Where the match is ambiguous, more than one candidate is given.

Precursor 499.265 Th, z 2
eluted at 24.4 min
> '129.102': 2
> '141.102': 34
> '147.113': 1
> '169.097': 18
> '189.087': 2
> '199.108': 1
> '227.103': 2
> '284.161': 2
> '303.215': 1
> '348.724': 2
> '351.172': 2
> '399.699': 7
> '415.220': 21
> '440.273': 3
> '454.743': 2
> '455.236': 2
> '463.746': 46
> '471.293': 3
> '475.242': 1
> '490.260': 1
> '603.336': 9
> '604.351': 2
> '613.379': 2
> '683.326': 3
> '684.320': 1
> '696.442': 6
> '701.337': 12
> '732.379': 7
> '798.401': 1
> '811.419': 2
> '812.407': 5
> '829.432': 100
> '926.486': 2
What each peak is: 147.113 (y1 +K); 303.215 (y2 +R); 440.273 (y3 +H); 603.336 (y4 +Y); 732.379 (y5 +E); 829.432 (y6 +P); 415.220 (y6^2); 926.486 (y7 +P); 463.746 (y7^2); 169.097 (b2 +AP); 129.102 (y1-H2O); 811.419 (y6-H2O); 812.407 (y6-NH3); 454.743 (y7-H2O^2); 455.236 (y7-NH3^2); 141.102 (a2); 490.260 (precursor-H2O^2); 199.108 (internal-PE-CO); 227.103 (internal-PE); 683.326 (internal-PEYHR)
Possible sequences:
- APPEYHRK, high
Molecular formula: C45H68N14O12
Monoisotopic mass: 996.5141 Da
Matched intensity: 86%
Bonds covered: 7 of 7
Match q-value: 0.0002
Protein: Mortality factor 4-like protein 1 (MORF4L1, Q9UBU8)
Residues: 353-360
Residues the ladder does not order: none

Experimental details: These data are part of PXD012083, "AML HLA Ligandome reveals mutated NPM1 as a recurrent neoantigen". Organism(s): Homo sapiens. Experimental condition: clinical group: acute myeloid leukemia; extract: HLA-bound peptides (immunoprecipitation). These peptides were analyzed without prior protease digestion. Which fragmentation method? HCD.